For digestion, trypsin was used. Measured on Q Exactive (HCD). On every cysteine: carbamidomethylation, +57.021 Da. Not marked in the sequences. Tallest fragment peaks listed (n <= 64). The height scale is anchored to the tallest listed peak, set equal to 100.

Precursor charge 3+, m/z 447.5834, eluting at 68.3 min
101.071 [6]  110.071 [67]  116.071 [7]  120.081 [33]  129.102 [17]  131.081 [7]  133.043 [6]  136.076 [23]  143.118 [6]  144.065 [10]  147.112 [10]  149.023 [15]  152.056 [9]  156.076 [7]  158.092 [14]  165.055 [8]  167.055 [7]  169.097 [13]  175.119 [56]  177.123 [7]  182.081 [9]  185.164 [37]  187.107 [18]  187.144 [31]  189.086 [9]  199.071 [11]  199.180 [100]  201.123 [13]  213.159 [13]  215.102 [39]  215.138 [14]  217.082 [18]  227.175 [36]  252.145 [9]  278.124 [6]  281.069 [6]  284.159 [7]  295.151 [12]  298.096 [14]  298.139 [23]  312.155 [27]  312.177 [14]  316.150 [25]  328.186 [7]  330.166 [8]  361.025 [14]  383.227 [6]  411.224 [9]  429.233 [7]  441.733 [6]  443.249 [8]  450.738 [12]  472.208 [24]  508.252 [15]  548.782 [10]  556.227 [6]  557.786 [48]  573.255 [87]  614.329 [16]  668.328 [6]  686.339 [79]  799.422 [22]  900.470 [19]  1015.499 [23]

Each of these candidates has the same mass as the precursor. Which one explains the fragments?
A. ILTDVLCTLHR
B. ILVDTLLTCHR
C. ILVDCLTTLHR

It is B, ILVDTLLTCHR. Matched b and y ion counts: 8 for A, 13 for B and 9 for C.

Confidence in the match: confident, 99%
Matched peaks:
  110.071 immonium H
  133.043 immonium C(cam)
  158.092 y1-NH3
  175.119 y1
  185.164 internal LV-CO
  187.107 internal VD-CO
  187.144 internal TL-CO
  189.086 internal DT-CO
  199.071 internal DT-H2O
  199.180 a2
  213.159 internal LV
  215.102 internal VD
  215.138 internal TL
  217.082 internal DT
  227.175 b2
  278.124 y4-H2O^2
  295.151 y2-NH3
  298.096 internal CH
  298.139 internal VDT-H2O
  312.155 internal DTL-H2O
  312.177 y2
  316.150 internal VDT
  328.186 internal LVD
  330.166 internal DTL
  429.233 internal LVDT
  441.733 y7-H2O^2
  443.249 internal DTLL
  450.738 y7^2
  472.208 y3
  508.252 y8^2
  548.782 y9-H2O^2
  556.227 y4-NH3
  557.786 y9^2
  573.255 y4
  614.329 y10^2
  668.328 y5-H2O
  686.339 y5
  799.422 y6
  900.470 y7
  1015.499 y8